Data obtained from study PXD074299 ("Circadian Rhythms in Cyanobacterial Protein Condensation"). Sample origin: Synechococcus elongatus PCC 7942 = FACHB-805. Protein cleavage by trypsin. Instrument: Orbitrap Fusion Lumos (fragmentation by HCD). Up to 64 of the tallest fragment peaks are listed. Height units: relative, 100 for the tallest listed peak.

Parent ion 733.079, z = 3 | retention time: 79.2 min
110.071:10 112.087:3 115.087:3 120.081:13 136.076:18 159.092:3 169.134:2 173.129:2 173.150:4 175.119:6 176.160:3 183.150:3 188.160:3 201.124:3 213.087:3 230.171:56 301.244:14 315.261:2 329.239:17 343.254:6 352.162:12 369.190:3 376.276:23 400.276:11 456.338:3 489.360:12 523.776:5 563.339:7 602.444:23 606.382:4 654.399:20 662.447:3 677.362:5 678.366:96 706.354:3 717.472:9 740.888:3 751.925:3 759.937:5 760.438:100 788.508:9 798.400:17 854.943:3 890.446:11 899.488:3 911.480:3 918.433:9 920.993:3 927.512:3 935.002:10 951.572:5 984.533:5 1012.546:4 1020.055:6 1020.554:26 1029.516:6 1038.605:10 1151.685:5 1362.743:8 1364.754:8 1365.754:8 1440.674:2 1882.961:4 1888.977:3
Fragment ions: 112.087 imm. R-NH3, 136.076 imm. Y, 173.129 internal IS-CO, 201.124 internal IS, 213.087 internal DP, 230.171 whole tag, 301.244 a1, 329.239 b1, 369.190 internal PDR, 376.276 y1, 400.276 b2, 489.360 y2, 523.776 b7²⁺, 563.339 b3, 602.444 y3, 654.399 y9²⁺, 678.366 b4, 717.472 y4, 740.888 b11²⁺, 751.925 y11-NH3²⁺, 760.438 y11²⁺, 788.508 y5, 798.400 b12²⁺, 854.943 b13²⁺, 890.446 b6, 899.488 y13²⁺, 911.480 b14²⁺, 935.002 y14²⁺, 951.572 y6, 1029.516 b7-NH3, 1038.605 y7, 1151.685 y8
Best hit: (+229.16)-VAYDPDRISYADLLK(+229.16)
Estimated probability: 0.99
Competing matches: none
Formula: C95[13C]8H163N21[15N]2O29
Calculated monoisotopic mass: 2196.2196 Da
Matched intensity: 74%
Observed mass: 2196.215 Da